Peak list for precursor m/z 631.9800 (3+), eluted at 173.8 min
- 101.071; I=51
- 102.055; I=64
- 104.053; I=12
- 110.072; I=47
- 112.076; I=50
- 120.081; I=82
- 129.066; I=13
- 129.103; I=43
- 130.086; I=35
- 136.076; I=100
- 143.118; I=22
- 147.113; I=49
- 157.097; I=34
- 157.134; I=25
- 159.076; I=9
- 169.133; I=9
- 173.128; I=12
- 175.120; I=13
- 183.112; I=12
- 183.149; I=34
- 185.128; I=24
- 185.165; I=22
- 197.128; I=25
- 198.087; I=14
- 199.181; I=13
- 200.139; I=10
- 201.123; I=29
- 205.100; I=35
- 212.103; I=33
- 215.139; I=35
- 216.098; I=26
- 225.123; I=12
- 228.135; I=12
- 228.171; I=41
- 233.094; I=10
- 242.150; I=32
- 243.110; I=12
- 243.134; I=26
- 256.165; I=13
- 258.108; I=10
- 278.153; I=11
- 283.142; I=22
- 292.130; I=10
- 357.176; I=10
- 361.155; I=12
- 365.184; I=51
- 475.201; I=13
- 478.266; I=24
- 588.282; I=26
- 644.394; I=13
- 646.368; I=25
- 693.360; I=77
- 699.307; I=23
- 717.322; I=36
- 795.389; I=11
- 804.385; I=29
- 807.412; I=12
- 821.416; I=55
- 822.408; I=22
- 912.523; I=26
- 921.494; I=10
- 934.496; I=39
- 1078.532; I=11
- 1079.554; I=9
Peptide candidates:
1. TMQNLEIELQSQLSMK via the M+1 peak (highly likely, 85%)
PTMs: none | Molecular formula: C79H137N21O28S2 | Matched intensity: 42% | Bond coverage: 12 of 15 | Observed mass: 1892.918 Da (M+1 peak)
Peak assignments: 101.071: imm(Q); 102.055: imm(E); 104.053: imm(M); 129.103: y1-H2O+; 130.086: y1-NH3+; 147.113: y1+; 205.100: a2+; 233.094: b2+; 278.153: y2+; 357.176: internal NLE; 361.155: b3+; 365.184: y3+; 475.201: b4+; 478.266: y4+; 588.282: b5+; 693.360: y6+; 699.307: b6-H2O+; 717.322: b6+; 804.385: y7-NH3+; 821.416: y7+; 822.408: y14-NH3++; 934.496: y8+

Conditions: Sample source (organism): Homo sapiens. enzyme=trypsin. Fragmentation method: HCD.